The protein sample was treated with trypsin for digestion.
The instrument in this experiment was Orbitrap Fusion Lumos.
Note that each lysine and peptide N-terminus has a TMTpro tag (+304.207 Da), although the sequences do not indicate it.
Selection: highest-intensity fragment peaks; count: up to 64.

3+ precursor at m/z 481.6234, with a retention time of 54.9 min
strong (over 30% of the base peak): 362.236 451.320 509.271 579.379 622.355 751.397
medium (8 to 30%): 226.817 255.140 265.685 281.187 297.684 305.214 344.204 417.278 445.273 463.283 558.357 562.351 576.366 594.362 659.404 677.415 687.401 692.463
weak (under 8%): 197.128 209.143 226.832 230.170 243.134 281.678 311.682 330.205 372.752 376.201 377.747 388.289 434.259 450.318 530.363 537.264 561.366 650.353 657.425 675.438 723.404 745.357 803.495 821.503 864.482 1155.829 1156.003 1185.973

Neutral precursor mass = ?
It comes to 1441.848 Da, via (m/z − 1.00728) × 3.

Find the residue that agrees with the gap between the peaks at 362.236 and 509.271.
For a gap of 147.035, the match is methionine (M) with oxidation, with residue mass 147.035.

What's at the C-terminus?
That is lysine (K).

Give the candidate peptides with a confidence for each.
1. GM[+15.9949]IELQK, probability 99%

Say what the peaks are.
243.13 -> internal-IE; 281.68 -> y2-NH3(2+); 305.21 -> intact tag; 362.24 -> b1; 445.27 -> b2-CH4SO; 451.32 -> y1; 509.27 -> b2; 558.36 -> b3-CH4SO; 561.37 -> y2-H2O; 562.35 -> y2-NH3; 579.38 -> y2; 594.36 -> a3; 622.36 -> b3; 675.44 -> y3-NH3; 687.40 -> b4-CH4SO; 692.46 -> y3; 723.40 -> a4; 751.40 -> b4; 803.50 -> y4-H2O; 821.50 -> y4; 864.48 -> b5